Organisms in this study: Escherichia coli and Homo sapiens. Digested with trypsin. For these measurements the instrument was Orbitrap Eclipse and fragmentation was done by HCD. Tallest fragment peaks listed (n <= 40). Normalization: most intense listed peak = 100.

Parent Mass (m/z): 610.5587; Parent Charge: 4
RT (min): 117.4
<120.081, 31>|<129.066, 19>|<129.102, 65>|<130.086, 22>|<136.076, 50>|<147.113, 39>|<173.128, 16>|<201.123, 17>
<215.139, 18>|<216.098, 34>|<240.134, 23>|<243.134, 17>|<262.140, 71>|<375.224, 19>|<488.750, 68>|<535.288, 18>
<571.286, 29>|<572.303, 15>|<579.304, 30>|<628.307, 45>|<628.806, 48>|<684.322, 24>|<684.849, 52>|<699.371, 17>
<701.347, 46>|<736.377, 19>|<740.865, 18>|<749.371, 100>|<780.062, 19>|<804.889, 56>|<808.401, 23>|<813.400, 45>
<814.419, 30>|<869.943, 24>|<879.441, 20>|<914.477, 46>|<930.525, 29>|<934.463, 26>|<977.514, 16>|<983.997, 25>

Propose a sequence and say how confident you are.
TNEKVELQELNDRFANYIDK (secure)

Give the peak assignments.
147.113	y1+
262.140	y2+
375.224	y3+
571.286	y9++
628.307	y10++
684.849	y11++
749.371	y12++
813.400	y13++
869.943	y14++
934.463	y15++
983.997	y16++
780.062	y19+++
216.098	b2+
572.303	b5+
701.347	b6+
129.102	y1-H2O+
130.086	y1-NH3+
740.865	y12-NH3++
804.889	y13-NH3++
684.322	b6-NH3+
215.139	EL-CO internal
243.134	EL internal
120.081	immonium F
136.076	immonium Y
628.806	y10++ isotope

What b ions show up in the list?
b2, b5 and b6.

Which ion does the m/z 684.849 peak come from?
The ion y11++ accounts for m/z 684.849: the last 11 residues (LNDRFANYIDK), charge 2+.

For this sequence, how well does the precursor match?
The error is -0.8 ppm relative to the theoretical m/z of 610.5592.